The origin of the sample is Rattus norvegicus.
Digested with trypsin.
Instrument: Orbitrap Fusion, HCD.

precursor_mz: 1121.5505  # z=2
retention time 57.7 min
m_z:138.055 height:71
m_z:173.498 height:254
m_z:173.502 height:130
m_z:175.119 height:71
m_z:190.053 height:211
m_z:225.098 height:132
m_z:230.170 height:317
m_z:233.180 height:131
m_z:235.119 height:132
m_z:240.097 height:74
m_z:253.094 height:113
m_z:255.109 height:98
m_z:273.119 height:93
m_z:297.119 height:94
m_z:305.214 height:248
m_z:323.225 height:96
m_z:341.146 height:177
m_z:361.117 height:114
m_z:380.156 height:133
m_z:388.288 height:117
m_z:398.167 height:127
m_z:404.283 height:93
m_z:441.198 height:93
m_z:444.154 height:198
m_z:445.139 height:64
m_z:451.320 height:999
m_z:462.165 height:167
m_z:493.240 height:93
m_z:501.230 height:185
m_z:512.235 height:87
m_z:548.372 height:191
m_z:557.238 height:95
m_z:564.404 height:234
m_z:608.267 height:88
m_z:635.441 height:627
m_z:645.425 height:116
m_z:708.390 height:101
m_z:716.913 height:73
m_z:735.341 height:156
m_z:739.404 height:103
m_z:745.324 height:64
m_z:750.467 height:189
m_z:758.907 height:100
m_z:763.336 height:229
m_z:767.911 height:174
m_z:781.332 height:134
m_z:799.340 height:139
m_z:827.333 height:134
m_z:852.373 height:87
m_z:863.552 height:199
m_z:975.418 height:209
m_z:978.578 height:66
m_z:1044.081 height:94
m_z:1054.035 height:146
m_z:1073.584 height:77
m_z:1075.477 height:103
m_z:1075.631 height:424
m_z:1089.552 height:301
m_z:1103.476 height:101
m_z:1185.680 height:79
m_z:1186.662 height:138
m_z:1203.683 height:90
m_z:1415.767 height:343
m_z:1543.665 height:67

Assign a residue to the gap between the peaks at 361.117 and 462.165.
Observed difference: 101.048. Matching residue: threonine (T). Residue mass: 101.048.

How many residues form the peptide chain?
Peptide length = 17 residues.

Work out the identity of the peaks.
y1 +K[TMTpro] at 451.32; y2 +I at 564.40; y3 +A at 635.44; y4 +D at 750.47; y5 +L at 863.55; y6 +D at 978.58; y7 +P at 1075.63; y8 +Q at 1203.68; y10 +PD at 1415.77; y10^2 at 708.39; b1 +[Acetyl]-M[Oxidation] at 190.05; b3 +NG at 361.12; b4 +T at 462.17; b7 +LDH at 827.33; y8-H2O at 1185.68; y8-NH3 at 1186.66; y11-H2O^2 at 767.91; b2-CH4SO at 240.10; b3-CH4SO at 297.12; b4-CH4SO at 398.17; b4-H2O at 444.15; b4-NH3 at 445.14; b5-H2O at 557.24; b7-CH4SO at 763.34; b9-CH4SO at 975.42; b10-CH4SO at 1103.48; b14-CH4SO at 1543.67; a7 at 799.34; precursor-CH4SO^2 at 1089.55; int(DH-CO) at 225.10; int(HP) at 235.12; int(DH) at 253.09; int(NGT-H2O) at 255.11; int(NGT) at 273.12; int(PDQ) at 341.15; int(PDLD) at 441.20; int(PDLDA) at 512.24; whole tag at 305.21

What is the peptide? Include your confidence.
[Acetyl]-M[Oxidation]NGTLDHPDQPDLDAIK[TMTpro]
Estimated confidence: 99%
Alternatives: none

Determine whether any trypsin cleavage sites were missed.
It has none.

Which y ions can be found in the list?
y1, y2, y3, y4, y5, y6, y7, y8 and y10.